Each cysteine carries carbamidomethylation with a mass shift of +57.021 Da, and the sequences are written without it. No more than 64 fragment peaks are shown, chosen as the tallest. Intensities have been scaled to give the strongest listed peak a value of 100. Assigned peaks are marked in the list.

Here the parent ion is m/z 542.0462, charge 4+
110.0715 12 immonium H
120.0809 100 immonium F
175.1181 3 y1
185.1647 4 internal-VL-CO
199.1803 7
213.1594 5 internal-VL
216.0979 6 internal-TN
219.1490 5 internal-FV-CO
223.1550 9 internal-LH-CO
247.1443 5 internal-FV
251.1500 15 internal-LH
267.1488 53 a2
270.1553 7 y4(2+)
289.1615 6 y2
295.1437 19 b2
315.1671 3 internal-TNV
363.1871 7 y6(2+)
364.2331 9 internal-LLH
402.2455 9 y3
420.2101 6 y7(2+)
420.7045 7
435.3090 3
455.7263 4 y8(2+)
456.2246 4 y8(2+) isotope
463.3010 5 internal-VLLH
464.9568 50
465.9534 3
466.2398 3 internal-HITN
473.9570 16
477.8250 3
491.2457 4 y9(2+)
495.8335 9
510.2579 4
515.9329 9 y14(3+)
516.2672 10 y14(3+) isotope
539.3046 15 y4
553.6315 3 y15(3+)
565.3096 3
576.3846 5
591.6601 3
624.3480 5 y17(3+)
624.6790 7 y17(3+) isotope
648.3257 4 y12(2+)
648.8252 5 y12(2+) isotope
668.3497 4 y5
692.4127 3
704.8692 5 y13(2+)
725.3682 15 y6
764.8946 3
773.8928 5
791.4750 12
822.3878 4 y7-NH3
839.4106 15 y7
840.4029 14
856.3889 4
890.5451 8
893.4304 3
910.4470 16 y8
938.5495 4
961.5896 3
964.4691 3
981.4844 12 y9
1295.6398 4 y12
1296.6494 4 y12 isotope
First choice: FFVLLHITNVAANGEHLNR
P(correct): 99%
Mods: none; Bond coverage: 14 of 18; Protein: DET1 homolog (DET1, Q7L5Y6); Residues: 124-142; Neutral mass: 2164.156 Da; Order not fixed by the main ion series: V3-L4, T8-V10

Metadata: The sample comes from Homo sapiens. The peptides result from digestion with trypsin. The spectra were recorded with HCD fragmentation.